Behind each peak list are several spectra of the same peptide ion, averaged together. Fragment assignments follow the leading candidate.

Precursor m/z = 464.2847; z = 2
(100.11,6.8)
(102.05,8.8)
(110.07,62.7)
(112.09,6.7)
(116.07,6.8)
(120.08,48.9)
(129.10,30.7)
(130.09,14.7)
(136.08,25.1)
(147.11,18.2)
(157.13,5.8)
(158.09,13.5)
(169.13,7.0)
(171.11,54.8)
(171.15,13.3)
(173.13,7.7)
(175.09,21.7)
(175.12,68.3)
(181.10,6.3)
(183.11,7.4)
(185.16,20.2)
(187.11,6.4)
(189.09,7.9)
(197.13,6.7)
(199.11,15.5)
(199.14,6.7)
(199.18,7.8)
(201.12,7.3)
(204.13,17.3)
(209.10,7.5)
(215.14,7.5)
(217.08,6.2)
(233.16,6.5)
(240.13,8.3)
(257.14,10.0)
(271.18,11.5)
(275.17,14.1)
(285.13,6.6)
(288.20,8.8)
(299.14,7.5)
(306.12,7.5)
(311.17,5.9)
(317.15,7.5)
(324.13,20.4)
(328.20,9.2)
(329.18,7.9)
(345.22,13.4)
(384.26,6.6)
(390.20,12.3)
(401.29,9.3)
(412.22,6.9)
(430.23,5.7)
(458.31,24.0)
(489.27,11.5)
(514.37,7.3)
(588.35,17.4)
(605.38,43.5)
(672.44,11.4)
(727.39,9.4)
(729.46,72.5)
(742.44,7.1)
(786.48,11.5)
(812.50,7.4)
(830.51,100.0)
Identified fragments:
m/z 175.12: y1 +R
m/z 288.20: y2 +L
m/z 401.29: y3 +L
m/z 514.37: y4 +I
m/z 672.44: y6 +GT
m/z 729.46: y7 +G
m/z 830.51: y8 +T
m/z 199.11: b2 +PT
m/z 158.09: y1-NH3
m/z 271.18: y2-NH3
m/z 384.26: y3-NH3
m/z 812.50: y8-H2O
m/z 181.10: b2-H2O
m/z 171.11: a2
m/z 317.15: internal-TGGT
m/z 329.18: internal-GGTI
m/z 112.09: imm R-NH3
Suggested sequence: PTGGTILLR
Posterior probability: 0.99
Mods: none
Elemental formula: C41H74N12O12
Monoisotopic mass: 926.5549 Da
Bond coverage: 7 of 8
Taxon: Escherichia coli
Residues the ladder does not order: G4-T5

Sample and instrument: Species sampled: Escherichia coli. Note that fragmentation was by HCD.